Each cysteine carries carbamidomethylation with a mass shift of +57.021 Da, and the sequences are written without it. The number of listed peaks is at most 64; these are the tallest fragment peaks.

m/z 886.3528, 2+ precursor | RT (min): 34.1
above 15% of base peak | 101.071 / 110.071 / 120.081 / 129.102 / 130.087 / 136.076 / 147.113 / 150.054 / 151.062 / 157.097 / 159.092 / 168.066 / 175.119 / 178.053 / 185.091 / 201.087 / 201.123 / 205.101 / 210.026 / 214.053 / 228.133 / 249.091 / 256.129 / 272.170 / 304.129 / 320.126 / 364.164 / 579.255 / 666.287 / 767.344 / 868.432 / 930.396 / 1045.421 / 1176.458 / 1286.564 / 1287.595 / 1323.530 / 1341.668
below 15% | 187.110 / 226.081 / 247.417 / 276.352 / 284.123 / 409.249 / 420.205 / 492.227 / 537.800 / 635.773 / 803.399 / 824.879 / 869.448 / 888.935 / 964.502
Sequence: TM(ox)AEFMDYTSSQCGK
Conf.: 99%
Formula: C72H110N18O28S3 | Monoisotopic mass: 1770.6899 Da | Mass error: +0.6 ppm | From protein: A-kinase-interacting protein 1 (AKIP1, Q9NQ31) | Residues: 88-102 | Observed mass: 1770.691 Da
Peaks accounted for: 147.113 = y1, 364.164 = y3, 492.227 = y4, 579.255 = y5, 666.287 = y6, 767.344 = y7, 930.396 = y8, 1045.421 = y9, 1176.458 = y10, 1323.530 = y11, 249.091 = b2, 320.126 = b3, 129.102 = y1-H2O, 130.087 = y1-NH3, 187.110 = y2-NH3, 185.091 = b2-CH4SO, 256.129 = b3-CH4SO, 201.087 = internal AE, 101.071 = imm Q, 120.081 = imm F, 136.076 = imm Y

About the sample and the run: The biological material was derived from Homo sapiens. Centrosomes purified from human material in two independent preparations; proteins analysed by nanoLC-MS/MS on a Q Exactive. Protease for the digest: trypsin. Fragmented using HCD.